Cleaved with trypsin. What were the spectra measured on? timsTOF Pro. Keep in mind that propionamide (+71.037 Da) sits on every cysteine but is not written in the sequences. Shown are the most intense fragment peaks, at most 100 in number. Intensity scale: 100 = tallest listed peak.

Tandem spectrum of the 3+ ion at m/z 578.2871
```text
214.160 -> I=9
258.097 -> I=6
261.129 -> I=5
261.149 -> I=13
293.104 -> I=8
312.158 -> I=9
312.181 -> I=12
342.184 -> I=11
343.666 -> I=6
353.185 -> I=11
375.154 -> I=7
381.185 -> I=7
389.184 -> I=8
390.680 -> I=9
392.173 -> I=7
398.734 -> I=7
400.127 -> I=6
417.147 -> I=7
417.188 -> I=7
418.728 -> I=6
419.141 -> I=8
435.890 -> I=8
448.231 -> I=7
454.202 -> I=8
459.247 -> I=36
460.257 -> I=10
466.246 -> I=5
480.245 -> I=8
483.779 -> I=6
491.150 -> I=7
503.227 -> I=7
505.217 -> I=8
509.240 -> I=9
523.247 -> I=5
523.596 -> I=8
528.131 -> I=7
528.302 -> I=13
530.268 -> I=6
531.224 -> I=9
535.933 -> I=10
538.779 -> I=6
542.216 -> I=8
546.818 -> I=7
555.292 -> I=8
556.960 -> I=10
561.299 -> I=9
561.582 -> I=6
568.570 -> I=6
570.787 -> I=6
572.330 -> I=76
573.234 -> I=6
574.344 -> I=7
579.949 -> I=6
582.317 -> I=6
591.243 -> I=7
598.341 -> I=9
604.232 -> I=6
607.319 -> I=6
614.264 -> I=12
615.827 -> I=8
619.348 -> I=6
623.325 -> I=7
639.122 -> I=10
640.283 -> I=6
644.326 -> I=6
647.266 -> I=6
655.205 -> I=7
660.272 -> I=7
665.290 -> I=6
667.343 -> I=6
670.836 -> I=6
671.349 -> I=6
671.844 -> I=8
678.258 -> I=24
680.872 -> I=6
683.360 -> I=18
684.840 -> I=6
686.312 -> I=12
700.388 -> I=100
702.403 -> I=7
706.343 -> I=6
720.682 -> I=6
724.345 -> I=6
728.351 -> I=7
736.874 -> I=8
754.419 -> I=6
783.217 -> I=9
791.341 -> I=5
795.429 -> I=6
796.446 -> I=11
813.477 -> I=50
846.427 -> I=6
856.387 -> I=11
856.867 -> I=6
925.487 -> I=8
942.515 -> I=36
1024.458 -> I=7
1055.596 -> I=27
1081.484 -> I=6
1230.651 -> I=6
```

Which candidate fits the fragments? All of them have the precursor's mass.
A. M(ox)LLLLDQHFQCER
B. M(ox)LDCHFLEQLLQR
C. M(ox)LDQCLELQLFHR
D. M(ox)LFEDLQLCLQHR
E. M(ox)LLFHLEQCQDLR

Candidate C: M(ox)LDQCLELQLFHR.

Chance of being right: 99%
What each peak is: {"312.181": "y2 +HR", "459.247": "y3 +F", "572.330": "y4 +L", "700.388": "y5 +Q", "813.477": "y6 +L", "942.515": "y7 +E", "1055.596": "y8 +L", "528.302": "y8^2", "736.874": "y11^2 +DQC", "261.129": "b2 +M(ox)L", "678.258": "b5 +DQC", "791.341": "b6 +L", "683.360": "y5-17", "342.184": "y5-17^2", "796.446": "y6-17", "925.487": "y7-17", "670.836": "y10-17^2", "728.351": "y11-17^2", "614.264": "b5-64", "856.387": "b7-64", "556.960": "precursor-64^3", "530.268": "internal-CLEL", "531.224": "internal-LDQC"}